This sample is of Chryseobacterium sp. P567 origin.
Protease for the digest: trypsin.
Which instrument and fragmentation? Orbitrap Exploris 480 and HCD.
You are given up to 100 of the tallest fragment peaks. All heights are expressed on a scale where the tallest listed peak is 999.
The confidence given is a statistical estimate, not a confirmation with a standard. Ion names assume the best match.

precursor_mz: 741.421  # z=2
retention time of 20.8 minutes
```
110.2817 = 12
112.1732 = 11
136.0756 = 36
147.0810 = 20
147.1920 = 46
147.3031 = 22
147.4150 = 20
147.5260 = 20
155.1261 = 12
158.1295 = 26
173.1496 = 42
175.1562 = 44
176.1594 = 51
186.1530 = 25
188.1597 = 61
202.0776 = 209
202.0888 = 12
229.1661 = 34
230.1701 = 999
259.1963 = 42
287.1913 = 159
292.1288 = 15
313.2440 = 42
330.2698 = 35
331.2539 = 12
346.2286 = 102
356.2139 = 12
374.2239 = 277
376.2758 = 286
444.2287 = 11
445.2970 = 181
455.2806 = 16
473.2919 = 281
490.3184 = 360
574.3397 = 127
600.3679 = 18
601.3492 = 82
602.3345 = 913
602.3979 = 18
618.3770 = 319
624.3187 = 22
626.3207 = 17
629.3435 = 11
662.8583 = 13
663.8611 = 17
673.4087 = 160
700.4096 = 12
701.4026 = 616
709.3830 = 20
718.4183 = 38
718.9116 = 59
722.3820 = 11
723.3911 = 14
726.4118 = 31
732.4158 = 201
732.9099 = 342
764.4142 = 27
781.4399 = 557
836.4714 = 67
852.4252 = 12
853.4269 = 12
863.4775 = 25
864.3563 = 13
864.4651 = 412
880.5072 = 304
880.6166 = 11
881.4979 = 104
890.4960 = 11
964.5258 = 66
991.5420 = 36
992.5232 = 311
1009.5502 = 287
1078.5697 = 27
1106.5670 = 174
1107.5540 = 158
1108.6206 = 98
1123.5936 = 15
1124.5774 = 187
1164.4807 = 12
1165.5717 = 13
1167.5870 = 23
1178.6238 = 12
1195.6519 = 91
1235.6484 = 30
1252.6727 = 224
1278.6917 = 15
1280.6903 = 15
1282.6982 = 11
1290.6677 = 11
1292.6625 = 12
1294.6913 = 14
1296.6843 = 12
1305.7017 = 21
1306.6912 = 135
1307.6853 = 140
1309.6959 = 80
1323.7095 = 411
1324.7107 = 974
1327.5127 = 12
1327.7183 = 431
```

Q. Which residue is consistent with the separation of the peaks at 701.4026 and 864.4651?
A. Subtraction gives 163.0625, which matches the residue mass of tyrosine (Y) (163.0633).

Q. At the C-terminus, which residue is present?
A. Lysine, written K.

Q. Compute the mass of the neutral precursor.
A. 1480.827 Da, the result of (m/z minus 1.00728) times 2.

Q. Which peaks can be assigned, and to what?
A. 376.28 y1 +K(tmt); 490.32 y2 +N; 618.38 y3 +Q; 781.44 y4 +Y; 880.51 y5 +V; 1009.55 y6 +E; 1108.62 y7 +V; 1195.65 y8 +S; 287.19 b1 +(tmt)-G; 374.22 b2 +S; 473.29 b3 +V; 602.33 b4 +E; 701.40 b5 +V; 864.47 b6 +Y; 992.52 b7 +Q; 1106.57 b8 +N; 600.37 y3-H2O; 601.35 y3-NH3; 764.41 y4-NH3; 863.48 y5-NH3; 991.54 y6-H2O; 1178.62 y8-NH3; 356.21 b2-H2O; 455.28 b3-H2O; 259.20 a1; 346.23 a2; 445.30 a3; 574.34 a4; 673.41 a5; 836.47 a6; 964.53 a7; 1078.57 a8; 732.42 precursor-H2O++; 732.91 precursor-NH3++; 292.13 int YQ; 136.08 immonium Y; 230.17 intact tag

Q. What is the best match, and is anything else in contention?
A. (tmt)-GSVEVYQNK(tmt)
Certainty: 99%

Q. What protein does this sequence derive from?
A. SusC/RagA family TonB-linked outer membrane protein (EG352_09540, A0AAD1DW75, Chryseobacterium indologenes), residues 626 to 634; the same sequence is also encoded elsewhere (other genes: 1).

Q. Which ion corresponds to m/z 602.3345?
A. Peak m/z 602.3345 -> b4: the first 4 residues (GSVE), charge 1+.

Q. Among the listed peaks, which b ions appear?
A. b1, b2, b3, b4, b5, b6, b7 and b8.

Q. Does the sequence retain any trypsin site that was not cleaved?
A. Zero.